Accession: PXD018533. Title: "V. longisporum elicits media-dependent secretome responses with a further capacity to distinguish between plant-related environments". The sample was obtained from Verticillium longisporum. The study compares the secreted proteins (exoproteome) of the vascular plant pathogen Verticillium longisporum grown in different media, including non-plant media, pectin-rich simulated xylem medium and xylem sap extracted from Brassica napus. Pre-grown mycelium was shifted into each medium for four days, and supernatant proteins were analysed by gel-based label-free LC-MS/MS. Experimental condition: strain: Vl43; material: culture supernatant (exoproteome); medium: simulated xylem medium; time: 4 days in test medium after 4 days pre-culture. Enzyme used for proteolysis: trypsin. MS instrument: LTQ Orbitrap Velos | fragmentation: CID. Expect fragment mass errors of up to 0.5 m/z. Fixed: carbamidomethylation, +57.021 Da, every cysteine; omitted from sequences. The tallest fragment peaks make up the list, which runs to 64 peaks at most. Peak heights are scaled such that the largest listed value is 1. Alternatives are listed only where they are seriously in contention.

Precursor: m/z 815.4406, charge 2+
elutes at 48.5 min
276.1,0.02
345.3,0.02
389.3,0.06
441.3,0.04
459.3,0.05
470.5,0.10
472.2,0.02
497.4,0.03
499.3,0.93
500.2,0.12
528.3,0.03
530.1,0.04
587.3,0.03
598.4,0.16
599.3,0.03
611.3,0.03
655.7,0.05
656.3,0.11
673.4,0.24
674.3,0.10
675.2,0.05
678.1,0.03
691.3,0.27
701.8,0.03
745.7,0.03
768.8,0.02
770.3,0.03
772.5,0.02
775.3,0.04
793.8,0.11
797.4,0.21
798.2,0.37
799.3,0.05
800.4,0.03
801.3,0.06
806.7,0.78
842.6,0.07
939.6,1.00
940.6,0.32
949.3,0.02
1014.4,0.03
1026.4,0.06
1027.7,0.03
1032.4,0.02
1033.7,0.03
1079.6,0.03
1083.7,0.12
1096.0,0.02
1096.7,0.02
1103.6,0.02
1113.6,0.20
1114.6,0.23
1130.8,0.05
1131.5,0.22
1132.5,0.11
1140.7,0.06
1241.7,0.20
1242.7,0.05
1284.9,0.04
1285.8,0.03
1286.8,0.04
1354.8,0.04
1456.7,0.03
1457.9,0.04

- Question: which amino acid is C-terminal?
  R, arginine.

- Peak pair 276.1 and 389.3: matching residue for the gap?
  Delta = 113.2; match: leucine or isoleucine (L/I) (residue mass 113.1).

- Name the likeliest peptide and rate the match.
  QFITGGSPPFVPNLR
Est. probability: 99%
Other candidates: none in contention

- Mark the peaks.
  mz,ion
276.1,b2
389.3,b3
470.5,y8^2+
472.2,b4-H2O
499.3,y4
500.2,y4 isotope
587.3,b6-NH3
598.4,y5
599.3,y5 isotope
673.4,b7-H2O
674.3,b7-H2O isotope
678.1,y13^2+
691.3,b7
806.7,prec-H2O^2+
842.6,y7
939.6,y8
940.6,y8 isotope
1032.4,b10
1083.7,y10
1113.6,b11-H2O
1114.6,b11-NH3
1131.5,b11
1132.5,b11 isotope
1140.7,y11
1241.7,y12
1242.7,y12 isotope
1354.8,y13

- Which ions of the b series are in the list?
  b2, b3, b7, b10 and b11.

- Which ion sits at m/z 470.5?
  The peak at m/z 470.5 is the ion y8^2+, which here means the last 8 residues (PPFVPNLR), charge 2+.

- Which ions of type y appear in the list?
  y4, y5, y7, y8, y10, y11, y12 and y13.

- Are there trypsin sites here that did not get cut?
  No missed sites.